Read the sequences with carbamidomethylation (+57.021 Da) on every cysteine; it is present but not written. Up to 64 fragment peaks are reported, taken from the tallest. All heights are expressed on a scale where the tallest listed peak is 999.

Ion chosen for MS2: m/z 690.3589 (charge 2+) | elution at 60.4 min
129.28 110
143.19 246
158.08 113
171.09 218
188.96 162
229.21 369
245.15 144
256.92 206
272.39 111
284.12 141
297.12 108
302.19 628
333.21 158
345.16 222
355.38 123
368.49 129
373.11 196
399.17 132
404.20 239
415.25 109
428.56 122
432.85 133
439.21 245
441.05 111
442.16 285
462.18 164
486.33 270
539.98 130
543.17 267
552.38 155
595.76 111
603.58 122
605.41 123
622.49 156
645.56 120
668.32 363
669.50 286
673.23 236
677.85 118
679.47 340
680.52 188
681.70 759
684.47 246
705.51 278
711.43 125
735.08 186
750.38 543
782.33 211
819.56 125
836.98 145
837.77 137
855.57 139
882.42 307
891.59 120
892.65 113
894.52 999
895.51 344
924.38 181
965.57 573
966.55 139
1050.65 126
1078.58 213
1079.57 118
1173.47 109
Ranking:
- GMILAGSAGAFAASR (very high, 99%)
Mods: none
Molecular formula: C59H98N18O18S
Error: +0.4 ppm
Cleavages seen: 9 of 14
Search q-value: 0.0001
Species: Methylorubrum extorquens
Precursor neutral mass: 1378.703 Da
Identified fragments: 894.52 -> y10, 681.70 -> precursor-18(2+), 302.19 -> b3, 965.57 -> y11, 750.38 -> y8, 895.51 -> y10 M+1, 679.47 -> y7, 486.33 -> b5, 404.20 -> y4, 171.09 -> b2-18, 1078.58 -> y12, 680.52 -> y7 M+1, 188.96 -> b2, 333.21 -> y3, 622.49 -> y6, 245.15 -> y2-17, 284.12 -> b3-18, 966.55 -> y11 M+1, 539.98 -> y12(2+), 1079.57 -> y12 M+1, 158.08 -> y1-17, 415.25 -> b4

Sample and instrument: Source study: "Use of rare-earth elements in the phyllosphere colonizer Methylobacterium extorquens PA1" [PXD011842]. Biological source: Methylorubrum extorquens PA1. Recorded for this sample: strain: PA1; material: bacterial cells; setting: in planta (Arabidopsis thaliana phyllosphere). The protease used was trypsin. How were the spectra acquired? On Orbitrap Fusion, using HCD. Fragment masses are of low resolution, good to about 0.5 m/z.